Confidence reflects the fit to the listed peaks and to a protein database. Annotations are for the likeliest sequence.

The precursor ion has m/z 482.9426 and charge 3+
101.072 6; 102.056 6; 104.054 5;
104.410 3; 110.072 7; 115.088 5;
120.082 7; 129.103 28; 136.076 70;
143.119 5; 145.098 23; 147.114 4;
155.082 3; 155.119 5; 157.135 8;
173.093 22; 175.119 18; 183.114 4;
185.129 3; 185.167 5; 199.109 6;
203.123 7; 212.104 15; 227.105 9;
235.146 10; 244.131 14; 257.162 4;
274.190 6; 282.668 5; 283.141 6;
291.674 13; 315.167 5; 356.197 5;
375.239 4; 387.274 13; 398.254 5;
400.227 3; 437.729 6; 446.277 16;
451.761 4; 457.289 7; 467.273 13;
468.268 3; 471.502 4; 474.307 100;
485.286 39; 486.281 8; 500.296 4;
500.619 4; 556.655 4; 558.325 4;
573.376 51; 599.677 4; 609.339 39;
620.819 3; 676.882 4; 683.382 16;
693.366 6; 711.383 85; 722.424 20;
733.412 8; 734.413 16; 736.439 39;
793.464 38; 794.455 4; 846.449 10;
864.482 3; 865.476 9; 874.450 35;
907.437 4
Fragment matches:
y1+: 175.119
y2+: 274.190
y3+: 387.274
y4+: 474.307
y5+: 573.376
y6+: 736.439
y7+: 865.476
b4+: 398.254
b5+: 485.286
b6++: 291.674
b7+: 711.383
b7++: 356.197
b8+: 874.450
b8++: 437.729
y2-NH3+: 257.162
b5-H2O+: 467.273
b6-H2O++: 282.668
b7-H2O+: 693.366
a5+: 457.289
a8+: 846.449
internal-LA-CO: 157.135
internal-LA: 185.129
internal-PE-CO: 199.109
internal-PE: 227.105
imm E: 102.056
imm Y: 136.076
Proposed peptide: GRLASPEYVSIVR
Estimated probability: 99%
Other possibilities: none
Modified residues: none | Chemical formula: C64H107N19O19 | Share of listed intensity explained: 58% | Cleavages seen: 9 of 12 | Protein: CRISPR-associated protein Cmr1 (DEACI_0434, A0A8S0Y046) | Taxon: Acididesulfobacillus acetoxydans | Precursor neutral mass: 1445.806 Da | Residues the ladder does not order: G1-A4

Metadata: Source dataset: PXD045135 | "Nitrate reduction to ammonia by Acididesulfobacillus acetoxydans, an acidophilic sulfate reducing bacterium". Sampled organism(s): Acididesulfobacillus acetoxydans. Recorded for this sample: strain: DSM 29876; material: cells; medium: anoxic basal medium with glycerol and yeast extract; time: mid-exponential phase; treatment: sulfate as electron acceptor (20 mM sulfate). The sample was digested using trypsin. Which instrument and fragmentation? Orbitrap Exploris 480 and HCD.